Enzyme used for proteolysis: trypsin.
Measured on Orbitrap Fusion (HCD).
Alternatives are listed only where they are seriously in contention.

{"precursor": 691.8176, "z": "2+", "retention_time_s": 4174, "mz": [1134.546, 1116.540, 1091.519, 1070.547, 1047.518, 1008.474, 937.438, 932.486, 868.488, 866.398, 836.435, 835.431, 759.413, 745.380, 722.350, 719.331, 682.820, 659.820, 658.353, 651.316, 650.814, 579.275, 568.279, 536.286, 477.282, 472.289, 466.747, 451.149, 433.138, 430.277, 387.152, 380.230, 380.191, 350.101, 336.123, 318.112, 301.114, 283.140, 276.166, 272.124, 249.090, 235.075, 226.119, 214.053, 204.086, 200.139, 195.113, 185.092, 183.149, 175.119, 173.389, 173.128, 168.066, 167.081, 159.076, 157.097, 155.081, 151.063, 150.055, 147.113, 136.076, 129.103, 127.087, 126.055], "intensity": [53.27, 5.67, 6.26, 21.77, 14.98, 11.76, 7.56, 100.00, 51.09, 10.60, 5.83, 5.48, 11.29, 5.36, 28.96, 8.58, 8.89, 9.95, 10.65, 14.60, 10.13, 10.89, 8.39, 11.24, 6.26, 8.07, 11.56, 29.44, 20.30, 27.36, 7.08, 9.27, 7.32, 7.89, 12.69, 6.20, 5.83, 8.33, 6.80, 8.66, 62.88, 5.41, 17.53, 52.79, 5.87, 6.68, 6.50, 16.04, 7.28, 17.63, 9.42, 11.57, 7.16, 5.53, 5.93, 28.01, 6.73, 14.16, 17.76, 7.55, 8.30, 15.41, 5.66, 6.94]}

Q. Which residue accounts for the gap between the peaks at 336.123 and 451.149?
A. Delta = 115.026; match: aspartate (D) (residue mass 115.027).

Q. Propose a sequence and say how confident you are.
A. TM[Oxidation]SDPIADM[Oxidation]LTR (prob. 0.99)

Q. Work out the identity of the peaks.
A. y1 = 175.12, y2 = 276.17, y4 = 536.29, y5 = 651.32, y6 = 722.35, y7 = 835.43, y8 = 932.49, y8++ = 466.75, y9 = 1047.52, y10 = 1134.55, b2 = 249.09, b3 = 336.12, b4 = 451.15, y4-CH4SO = 472.29, y6-CH4SO = 658.35, y8-CH4SO = 868.49, y10-CH4SO = 1070.55, y10-H2O = 1116.54, b2-CH4SO = 185.09, b3-CH4SO = 272.12, b3-H2O = 318.11, b4-CH4SO = 387.15, b4-H2O = 433.14, p-CH4SO++ = 659.82, int(M[Oxidation]S) = 235.08, int(M[Oxidation]SD) = 350.10, y7 iso1 = 836.44

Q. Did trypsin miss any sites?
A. Missed sites: 0.

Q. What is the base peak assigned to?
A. For m/z 932.486, the assignment is y8: the last 8 residues (PIADMLTR), charge 1+.